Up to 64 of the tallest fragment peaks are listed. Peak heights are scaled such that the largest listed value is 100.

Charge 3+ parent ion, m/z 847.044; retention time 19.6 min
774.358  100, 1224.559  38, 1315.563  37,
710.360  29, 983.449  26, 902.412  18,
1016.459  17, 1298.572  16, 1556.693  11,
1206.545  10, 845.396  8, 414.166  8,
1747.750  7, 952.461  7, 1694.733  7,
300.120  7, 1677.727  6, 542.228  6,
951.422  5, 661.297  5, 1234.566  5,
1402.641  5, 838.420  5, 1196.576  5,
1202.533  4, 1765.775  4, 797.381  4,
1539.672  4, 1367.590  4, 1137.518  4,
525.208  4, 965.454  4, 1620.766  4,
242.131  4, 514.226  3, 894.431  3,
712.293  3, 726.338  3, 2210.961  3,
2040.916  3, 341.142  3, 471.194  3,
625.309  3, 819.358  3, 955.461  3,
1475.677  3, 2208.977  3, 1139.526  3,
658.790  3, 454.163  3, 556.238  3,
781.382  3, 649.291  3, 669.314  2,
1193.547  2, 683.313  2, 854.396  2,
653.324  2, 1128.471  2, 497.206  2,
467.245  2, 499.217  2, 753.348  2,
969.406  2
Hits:
1. GDTGPAGP[+15.9949]KGEPGSP[+15.9949]GENGAP[+15.9949]GQM[+15.9949]GPR (prob. 50%)
2. GDTGPAGP[+15.9949]KGEPGSP[+15.9949]GENGAP[+15.9949]GQMGP[+15.9949]R (prob. 20%)
The fragments leave the site open.
Precursor neutral mass: 2538.110 Da
Interpreted peaks under the best match:
y6 661.297
y7 774.358
y8 845.396
y9 902.412
y10 1016.459
y12 1202.533
y13 1315.563
y16 1556.693
y21 2040.916
y23 2208.977
b6 499.217
b7 556.238
b9 797.381
b10 854.396
b11 983.449
b13 1137.518
b14 1224.559
b15++ 669.314
b18++ 819.358
b19 1694.733
b20 1765.775
b24 2210.961
y7-CH4SO 710.360
y9-CH4SO 838.420
y10-CH4SO 952.461
y11-NH3 1128.471
y13-H2O++ 649.291
y16-NH3 1539.672
b14-H2O 1206.545
b19-NH3 1677.727
b20-H2O 1747.750
int. P[+15.9949]GE 300.120
int. P[+15.9949]GEN 414.166

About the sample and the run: Sample organism: Rattus norvegicus. Proteolysis was carried out with trypsin. Acquired on impact II.